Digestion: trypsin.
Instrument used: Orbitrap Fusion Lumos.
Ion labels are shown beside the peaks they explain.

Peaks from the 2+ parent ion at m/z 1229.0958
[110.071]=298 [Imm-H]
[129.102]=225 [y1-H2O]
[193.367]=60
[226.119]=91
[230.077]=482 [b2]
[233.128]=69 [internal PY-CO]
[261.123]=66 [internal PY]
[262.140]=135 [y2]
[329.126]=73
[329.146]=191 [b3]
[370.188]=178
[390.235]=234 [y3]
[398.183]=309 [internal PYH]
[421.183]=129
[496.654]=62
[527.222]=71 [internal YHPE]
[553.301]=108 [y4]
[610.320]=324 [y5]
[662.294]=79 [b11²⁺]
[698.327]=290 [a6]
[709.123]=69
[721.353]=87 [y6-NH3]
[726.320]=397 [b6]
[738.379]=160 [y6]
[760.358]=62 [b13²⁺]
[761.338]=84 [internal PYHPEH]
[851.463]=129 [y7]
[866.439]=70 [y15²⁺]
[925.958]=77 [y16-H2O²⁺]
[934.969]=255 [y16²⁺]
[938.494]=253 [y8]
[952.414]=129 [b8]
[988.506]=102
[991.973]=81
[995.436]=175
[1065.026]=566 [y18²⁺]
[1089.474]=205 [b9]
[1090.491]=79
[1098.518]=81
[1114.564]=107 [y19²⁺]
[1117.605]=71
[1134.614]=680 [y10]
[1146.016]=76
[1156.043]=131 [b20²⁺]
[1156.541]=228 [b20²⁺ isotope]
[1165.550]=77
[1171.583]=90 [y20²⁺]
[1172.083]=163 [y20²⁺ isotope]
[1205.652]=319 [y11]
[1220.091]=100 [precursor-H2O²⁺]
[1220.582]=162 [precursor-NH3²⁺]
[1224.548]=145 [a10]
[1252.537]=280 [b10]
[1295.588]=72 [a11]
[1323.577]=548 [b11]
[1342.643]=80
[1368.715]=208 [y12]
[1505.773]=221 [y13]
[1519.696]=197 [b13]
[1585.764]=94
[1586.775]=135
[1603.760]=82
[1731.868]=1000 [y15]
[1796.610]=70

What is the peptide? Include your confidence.
DNVPYHPEHYAPVSLQGYKDK
Reliability: confident, 99%
Alternatives: nothing close